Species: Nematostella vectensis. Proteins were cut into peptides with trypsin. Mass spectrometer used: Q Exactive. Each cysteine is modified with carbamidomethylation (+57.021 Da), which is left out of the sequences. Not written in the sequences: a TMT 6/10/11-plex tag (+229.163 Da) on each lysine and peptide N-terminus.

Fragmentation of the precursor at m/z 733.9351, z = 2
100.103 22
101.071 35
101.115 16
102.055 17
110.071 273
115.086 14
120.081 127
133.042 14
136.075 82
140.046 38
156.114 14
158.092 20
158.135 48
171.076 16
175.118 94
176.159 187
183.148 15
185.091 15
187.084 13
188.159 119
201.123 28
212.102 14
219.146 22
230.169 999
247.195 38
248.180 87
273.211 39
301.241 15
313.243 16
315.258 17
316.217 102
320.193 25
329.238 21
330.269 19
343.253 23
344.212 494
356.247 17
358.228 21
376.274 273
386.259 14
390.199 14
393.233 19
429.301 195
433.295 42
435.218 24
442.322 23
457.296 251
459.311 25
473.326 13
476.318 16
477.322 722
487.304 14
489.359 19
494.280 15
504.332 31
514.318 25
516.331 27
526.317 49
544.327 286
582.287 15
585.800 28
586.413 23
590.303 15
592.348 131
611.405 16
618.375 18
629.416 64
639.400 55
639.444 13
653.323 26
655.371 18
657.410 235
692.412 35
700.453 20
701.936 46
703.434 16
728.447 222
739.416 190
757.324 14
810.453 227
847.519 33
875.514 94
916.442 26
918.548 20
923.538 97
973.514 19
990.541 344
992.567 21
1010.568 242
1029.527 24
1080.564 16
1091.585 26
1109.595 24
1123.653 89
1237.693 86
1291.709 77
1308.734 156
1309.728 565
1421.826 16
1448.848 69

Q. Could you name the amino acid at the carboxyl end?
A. K, that is, lysine.

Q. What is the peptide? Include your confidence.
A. NISLAFDTK
Confidence: 0.99

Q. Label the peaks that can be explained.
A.
376.274 y1
477.322 y2
592.348 y3
739.416 y4
810.453 y5
923.538 y6
1010.568 y7
1123.653 y8
344.212 b1
457.296 b2
544.327 b3
657.410 b4
728.447 b5
875.514 b6
990.541 b7
1091.585 b8
459.311 y2-H2O
526.317 b3-H2O
639.400 b4-H2O
973.514 b7-NH3
316.217 a1
429.301 a2
516.331 a3
629.416 a4
700.453 a5
847.519 a6
201.123 internal IS
120.081 imm F
230.169 tag ion

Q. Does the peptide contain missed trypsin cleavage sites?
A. Zero.